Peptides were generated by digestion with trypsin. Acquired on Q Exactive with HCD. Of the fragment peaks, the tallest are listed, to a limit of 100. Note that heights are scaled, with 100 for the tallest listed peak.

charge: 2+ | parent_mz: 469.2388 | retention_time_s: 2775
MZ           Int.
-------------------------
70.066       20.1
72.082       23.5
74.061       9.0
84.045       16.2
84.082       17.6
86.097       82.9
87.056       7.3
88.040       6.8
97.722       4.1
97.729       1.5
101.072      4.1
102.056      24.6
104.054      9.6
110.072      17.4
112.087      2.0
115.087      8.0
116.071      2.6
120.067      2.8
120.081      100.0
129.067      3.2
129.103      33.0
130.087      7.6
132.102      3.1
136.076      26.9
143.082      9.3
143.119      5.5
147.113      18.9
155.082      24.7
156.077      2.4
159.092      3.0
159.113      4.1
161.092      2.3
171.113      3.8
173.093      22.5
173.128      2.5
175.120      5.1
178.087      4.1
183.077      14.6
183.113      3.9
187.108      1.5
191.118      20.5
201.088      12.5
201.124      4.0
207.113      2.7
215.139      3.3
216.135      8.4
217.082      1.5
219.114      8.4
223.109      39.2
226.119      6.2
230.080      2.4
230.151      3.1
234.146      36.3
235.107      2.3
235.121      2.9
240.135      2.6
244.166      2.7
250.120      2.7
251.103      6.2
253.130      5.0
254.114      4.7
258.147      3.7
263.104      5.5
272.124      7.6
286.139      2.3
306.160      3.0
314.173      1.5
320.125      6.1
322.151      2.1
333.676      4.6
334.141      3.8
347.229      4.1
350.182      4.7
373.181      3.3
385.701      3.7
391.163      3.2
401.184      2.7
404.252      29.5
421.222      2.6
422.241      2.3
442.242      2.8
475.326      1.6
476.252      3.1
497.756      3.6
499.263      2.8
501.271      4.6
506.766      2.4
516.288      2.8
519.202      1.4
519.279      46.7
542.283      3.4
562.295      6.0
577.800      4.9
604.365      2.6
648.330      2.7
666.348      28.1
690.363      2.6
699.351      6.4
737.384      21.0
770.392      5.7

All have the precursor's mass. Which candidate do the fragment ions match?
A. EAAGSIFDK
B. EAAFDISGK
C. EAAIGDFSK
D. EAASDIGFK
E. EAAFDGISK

E - EAAFDGISK. The b and y ions that match come to 6 for A, 8 for B, 7 for C, 6 for D and 10 for E.

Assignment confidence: very high
Assigned peaks: 120.08 [imm F], 86.10 [imm L/I], 519.28 [y5], 234.15 [y2], 129.10 [y1-H2O], 404.25 [y4], 666.35 [y6], 102.06 [a1], 173.09 [a2], 737.38 [y7], 191.12 [internal-AF-CO], 147.11 [y1], 84.08 [imm K-NH3], 84.05 [imm E-H2O], 183.08 [b2-H2O], 201.09 [b2], 143.08 [internal-AA], 219.11 [internal-AF], 216.14 [y2-H2O], 115.09 [internal-AA-CO], 130.09 [y1-NH3], 272.12 [b3], 88.04 [imm D], 320.13 [internal-FDG], 143.12 [internal-GI-CO], 263.10 [internal-FD], 254.11 [b3-H2O], 333.68 [y6 2+], 501.27 [y5-H2O], 347.23 [y3], 201.12 [internal-IS], 183.11 [internal-IS-H2O], 334.14 [internal-AFD], 171.11 [internal-GI], 258.15 [internal-GIS], 391.16 [internal-AFDG], 401.18 [b4-H2O], 240.14 [internal-GIS-H2O], 173.13 [internal-IS-CO], 286.14 [internal-DGI], 235.11 [internal-FD-CO]